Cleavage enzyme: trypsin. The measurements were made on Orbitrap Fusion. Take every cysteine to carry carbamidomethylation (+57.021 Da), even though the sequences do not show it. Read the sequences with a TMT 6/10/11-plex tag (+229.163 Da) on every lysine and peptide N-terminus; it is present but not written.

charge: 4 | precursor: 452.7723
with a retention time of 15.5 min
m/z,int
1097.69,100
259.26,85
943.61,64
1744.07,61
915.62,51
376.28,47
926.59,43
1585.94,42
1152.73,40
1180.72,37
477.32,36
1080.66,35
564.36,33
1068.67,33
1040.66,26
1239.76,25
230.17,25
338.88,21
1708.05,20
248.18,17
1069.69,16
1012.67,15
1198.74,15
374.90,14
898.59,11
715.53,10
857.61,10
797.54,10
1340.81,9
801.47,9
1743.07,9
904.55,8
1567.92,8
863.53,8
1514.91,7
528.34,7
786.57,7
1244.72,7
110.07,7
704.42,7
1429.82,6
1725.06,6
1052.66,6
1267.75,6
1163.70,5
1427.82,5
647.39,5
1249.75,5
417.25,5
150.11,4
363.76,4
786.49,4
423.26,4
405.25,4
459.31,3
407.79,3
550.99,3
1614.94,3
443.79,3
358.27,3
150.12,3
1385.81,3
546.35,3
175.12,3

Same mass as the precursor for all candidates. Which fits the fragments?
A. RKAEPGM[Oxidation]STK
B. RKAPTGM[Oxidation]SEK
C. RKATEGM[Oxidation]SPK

A; RKAEPGM[Oxidation]STK.

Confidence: 0.99
Peak assignments: intact tag at 230.17; b2-NH3 2+ at 363.76; y1 at 376.28; b3 2+ at 407.79; y2-H2O at 459.31; y2 at 477.32; y3-H2O at 546.35; y3 at 564.36; y4-CH4SO at 647.39; y5-CH4SO at 704.42; a2 at 715.53; a3 at 786.57; b3-NH3 at 797.54; y6-CH4SO at 801.47; a4 at 915.62; b4-NH3 at 926.59; b4 at 943.61; a5 at 1012.67; b5 at 1040.66; a6 at 1069.69; b6-NH3 at 1080.66; b6 at 1097.69; b7-CH4SO at 1180.72; b7 at 1244.72; b8-CH4SO at 1267.75